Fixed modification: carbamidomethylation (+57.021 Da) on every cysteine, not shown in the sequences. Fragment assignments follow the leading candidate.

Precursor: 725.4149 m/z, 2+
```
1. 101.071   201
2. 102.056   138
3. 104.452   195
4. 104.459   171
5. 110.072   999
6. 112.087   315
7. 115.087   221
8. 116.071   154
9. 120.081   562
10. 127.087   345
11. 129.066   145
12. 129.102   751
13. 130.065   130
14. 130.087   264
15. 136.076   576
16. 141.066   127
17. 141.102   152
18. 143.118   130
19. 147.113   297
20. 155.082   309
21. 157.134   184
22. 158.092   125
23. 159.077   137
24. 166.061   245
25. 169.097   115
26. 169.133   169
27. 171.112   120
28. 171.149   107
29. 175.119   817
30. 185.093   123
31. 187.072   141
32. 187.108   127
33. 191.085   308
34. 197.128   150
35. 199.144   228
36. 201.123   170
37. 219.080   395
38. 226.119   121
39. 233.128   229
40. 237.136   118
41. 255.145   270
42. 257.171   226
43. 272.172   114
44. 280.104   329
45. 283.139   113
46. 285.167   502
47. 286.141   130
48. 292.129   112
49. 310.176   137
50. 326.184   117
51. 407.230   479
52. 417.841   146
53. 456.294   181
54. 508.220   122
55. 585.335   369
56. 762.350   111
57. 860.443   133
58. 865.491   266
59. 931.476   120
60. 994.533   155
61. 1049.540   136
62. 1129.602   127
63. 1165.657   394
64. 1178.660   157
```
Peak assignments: 175.119 is y1, 272.172 is y2, 456.294 is y4, 585.335 is y5, 1165.657 is y11, 129.066 is b2, 285.167 is b3, 865.491 is b9, 994.533 is b10, 1178.660 is b12, 158.092 is y1-NH3, 255.145 is y2-NH3, 326.184 is y3-NH3, 101.071 is a2, 257.171 is a3, 102.056 is imm. E, 112.087 is imm. R-NH3
Top candidate: AGRPAIIADEIAPR [strong]
Calculated mass: 1448.8100 Da; Matched intensity: 29%; Bond coverage: 6 of 13; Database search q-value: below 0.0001; Protein match: N-acetyltransferase YedL (L490_4109, A0ABR4RIK9); Measured neutral mass: 1448.815 Da

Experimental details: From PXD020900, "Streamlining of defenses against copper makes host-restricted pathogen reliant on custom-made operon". Species sampled: Bordetella bronchiseptica. Enzyme used for proteolysis: trypsin. The instrument in this experiment was Q Exactive.